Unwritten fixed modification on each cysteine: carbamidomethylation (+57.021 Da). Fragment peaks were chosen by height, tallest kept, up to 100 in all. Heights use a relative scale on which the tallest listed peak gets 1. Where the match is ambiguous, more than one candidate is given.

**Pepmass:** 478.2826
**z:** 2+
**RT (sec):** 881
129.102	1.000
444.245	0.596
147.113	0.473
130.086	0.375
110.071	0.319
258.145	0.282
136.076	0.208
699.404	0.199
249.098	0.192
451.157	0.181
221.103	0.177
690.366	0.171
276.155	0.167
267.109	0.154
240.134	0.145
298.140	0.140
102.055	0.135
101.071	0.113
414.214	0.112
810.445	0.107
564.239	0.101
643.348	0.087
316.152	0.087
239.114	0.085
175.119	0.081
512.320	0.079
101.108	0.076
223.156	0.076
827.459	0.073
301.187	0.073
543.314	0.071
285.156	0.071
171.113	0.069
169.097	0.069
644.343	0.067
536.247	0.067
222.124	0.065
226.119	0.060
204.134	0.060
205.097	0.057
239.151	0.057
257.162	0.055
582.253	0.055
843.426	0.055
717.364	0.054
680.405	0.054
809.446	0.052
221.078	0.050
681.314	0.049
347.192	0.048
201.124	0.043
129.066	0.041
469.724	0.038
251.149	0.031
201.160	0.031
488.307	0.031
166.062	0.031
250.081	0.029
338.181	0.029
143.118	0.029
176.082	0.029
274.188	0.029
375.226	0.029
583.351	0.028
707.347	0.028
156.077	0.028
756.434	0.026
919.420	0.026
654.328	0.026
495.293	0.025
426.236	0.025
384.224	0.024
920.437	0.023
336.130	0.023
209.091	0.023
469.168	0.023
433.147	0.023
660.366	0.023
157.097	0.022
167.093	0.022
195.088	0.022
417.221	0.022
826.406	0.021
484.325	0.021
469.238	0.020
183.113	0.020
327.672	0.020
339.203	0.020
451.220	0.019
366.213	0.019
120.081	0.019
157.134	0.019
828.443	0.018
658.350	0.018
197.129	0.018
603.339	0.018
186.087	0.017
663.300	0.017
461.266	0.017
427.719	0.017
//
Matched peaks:
mz,ion
101.071,imm(Q)
101.108,a1
102.055,imm(E)
129.102,y1-18
130.086,y1-17
147.113,y1
239.151,b2-18
240.134,b2-17
257.162,b2
258.145,y2-18
276.155,y2
285.156,int QGV
298.140,int PAE
347.192,y3
384.224,int QGVV
426.236,y4-18
444.245,y4
484.325,a5
495.293,b5-17
512.320,b5
543.314,y5
680.405,b7
699.404,y7
809.446,b8
827.459,y8
Hits: {"KQGVVPAEK": 0.99}
Mods: none
Formula: C42H74N12O13
Calculated mass: 954.5498 Da
Precursor error: +0.9 ppm
Explained intensity: 51%
Bond coverage: 7 of 8
Further peaks fit a co-eluting peptide: EHSDLVEK, charge 2, m/z 478.74; its peaks: b2 267.109, y3 375.226, b4 469.168, y4 488.307, b5 582.253, y5 603.339, y6 690.366

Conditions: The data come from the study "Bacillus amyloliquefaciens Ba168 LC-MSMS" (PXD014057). This one is from Bacillus amyloliquefaciens. Culture supernatant proteins precipitated with ammonium sulfate, FASP digestion with trypsin, C18 desalting; nanoLC-MS/MS on C18 (60 min gradient) with Q Exactive, positive mode, data-dependent top10 HCD. Recorded for this sample: strain: Ba168 (CGMCC 6462); material: culture supernatant proteins; medium: inorganic nitrogen medium (glucose, ammonium sulfate); time: 72 h; extract: ammonium sulfate precipitate, tryptic digest. Peptides were produced with trypsin as the protease. Instrument: Q Exactive.